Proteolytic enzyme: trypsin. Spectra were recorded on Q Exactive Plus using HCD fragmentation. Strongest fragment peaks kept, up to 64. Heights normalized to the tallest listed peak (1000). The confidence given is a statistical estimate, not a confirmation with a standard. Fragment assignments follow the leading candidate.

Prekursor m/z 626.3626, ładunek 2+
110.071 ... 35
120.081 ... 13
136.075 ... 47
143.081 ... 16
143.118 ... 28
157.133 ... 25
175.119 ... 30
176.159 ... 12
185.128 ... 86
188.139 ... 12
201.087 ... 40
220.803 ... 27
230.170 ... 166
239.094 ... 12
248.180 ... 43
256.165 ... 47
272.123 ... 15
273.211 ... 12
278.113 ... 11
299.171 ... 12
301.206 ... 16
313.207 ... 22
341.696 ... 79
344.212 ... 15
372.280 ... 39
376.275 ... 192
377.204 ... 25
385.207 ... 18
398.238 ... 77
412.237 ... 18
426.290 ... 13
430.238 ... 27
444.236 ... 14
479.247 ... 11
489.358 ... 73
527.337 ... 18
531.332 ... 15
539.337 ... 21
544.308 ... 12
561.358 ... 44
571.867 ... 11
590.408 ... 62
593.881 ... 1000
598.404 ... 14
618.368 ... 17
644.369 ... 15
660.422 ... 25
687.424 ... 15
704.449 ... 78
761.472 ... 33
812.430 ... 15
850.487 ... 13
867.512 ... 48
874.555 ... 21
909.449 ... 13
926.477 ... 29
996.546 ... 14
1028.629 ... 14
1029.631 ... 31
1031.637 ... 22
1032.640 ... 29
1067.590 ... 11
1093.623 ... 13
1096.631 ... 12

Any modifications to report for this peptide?
Yes, report a TMT 6/10/11-plex tag on K9.

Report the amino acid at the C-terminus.
Residue: lysine (K).

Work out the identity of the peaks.
immonium Y	136.08
a2	157.13
b2	185.13
whole tag	230.17
b3	256.17
int. AAE	272.12
y4-NH3++	344.21
y1	376.28
b4	385.21
y2	489.36
y3	590.41
y4-NH3	687.42
y4	704.45
y5-NH3	850.49
y5	867.51
y6	996.55
y7	1067.59

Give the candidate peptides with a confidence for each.
LAAEYNTLK[+229.1629], 0.99

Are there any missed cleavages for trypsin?
Missed sites: 0.